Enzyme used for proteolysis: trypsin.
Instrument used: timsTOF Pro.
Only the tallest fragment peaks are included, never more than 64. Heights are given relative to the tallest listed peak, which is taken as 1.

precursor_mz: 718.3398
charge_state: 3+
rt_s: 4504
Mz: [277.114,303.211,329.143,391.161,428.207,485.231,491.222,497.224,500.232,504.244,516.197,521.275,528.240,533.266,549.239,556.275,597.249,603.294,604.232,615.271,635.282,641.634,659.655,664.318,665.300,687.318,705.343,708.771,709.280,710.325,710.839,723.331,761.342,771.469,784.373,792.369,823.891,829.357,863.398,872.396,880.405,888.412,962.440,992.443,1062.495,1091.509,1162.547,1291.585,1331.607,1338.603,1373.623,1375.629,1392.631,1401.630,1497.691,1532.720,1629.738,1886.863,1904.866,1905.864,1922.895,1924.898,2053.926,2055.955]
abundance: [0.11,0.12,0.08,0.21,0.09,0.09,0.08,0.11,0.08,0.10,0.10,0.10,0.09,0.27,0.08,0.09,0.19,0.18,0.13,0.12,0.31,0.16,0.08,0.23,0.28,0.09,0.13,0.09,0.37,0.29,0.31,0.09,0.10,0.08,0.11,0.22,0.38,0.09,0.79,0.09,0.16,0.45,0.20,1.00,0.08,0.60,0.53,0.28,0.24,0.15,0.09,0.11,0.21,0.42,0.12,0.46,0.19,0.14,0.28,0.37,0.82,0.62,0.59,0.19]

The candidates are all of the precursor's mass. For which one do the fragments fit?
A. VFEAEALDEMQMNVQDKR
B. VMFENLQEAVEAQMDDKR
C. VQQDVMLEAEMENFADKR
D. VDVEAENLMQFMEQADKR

Answer: B, VMFENLQEAVEAQMDDKR. The number of matched b and y ions is 2 for A, 16 for B, 3 for C and 2 for D.

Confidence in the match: 99%
Fragment matches:
- 303.21: y2
- 533.27: y4
- 664.32: y5
- 792.37: y6
- 863.40: y7
- 992.44: y8
- 1091.51: y9
- 1162.55: y10
- 1291.59: y11
- 710.33: y12++
- 1532.72: y13
- 823.89: y14++
- 888.41: y15++
- 1922.90: y16
- 641.63: y16+++
- 2053.93: y17
- 1062.50: b9
- 1401.63: y12-H2O
- 1629.74: y14-NH3
- 1904.87: y16-H2O
- 1905.86: y16-NH3
- 604.23: b5-NH3
- 329.14: int(QEA)
- 391.16: int(FEN)
- 485.23: int(ENLQ)
- 504.24: int(FENL)